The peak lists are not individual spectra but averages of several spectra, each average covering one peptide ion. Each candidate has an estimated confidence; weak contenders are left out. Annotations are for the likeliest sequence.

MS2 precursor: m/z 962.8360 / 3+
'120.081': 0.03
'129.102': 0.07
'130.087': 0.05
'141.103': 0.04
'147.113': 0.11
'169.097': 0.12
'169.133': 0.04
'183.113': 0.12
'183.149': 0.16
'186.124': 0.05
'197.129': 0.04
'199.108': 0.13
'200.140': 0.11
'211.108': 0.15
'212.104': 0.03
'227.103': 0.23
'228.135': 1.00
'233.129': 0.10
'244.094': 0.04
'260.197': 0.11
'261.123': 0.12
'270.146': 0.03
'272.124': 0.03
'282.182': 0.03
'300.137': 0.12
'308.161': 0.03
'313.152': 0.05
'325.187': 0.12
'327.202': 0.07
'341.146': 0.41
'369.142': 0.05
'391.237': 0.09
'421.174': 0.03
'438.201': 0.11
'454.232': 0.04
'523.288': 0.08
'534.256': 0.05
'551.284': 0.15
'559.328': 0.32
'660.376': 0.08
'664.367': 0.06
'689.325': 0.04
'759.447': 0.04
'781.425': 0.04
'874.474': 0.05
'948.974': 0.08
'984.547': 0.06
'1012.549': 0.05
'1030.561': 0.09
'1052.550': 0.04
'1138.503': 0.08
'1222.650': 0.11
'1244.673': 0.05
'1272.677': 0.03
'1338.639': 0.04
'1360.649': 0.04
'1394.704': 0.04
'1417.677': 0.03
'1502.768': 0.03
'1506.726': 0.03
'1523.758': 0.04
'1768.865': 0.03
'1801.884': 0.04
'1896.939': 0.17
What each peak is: y1-H2O+ at 129.102, y1-NH3+ at 130.087, internal-PA-CO at 141.103, y1+ at 147.113, internal-PA at 169.097, internal-VP-CO at 169.133, internal-VP at 197.129, internal-TP at 199.108, a2+ at 200.140, b2-NH3+ at 211.108, internal-NP at 212.104, b2+ at 228.135, internal-PY-CO at 233.129, y2+ at 260.197, internal-PY at 261.123, internal-TPA at 270.146, internal-GVD at 272.124, internal-PAM at 300.137, internal-NPI at 325.187, b3+ at 327.202, y3+ at 391.237, y5+ at 559.328, y6+ at 660.376, b6+ at 689.325, y7+ at 759.447, y8+ at 874.474, a9+ at 984.547, b9+ at 1012.549, y10+ at 1030.561, b18-NH3+ at 1896.939
Suggested sequence: LNVPENPIIPYIEGDGIGVDVTPAMLK plus a sodium ion in place of a proton (+21.982 Da), site not determined [0.99]
Protein: Isocitrate dehydrogenase [NADP] (icd, P08200)
Position in protein: 21-47

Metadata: Species of origin: Escherichia coli. The fragmentation method was HCD.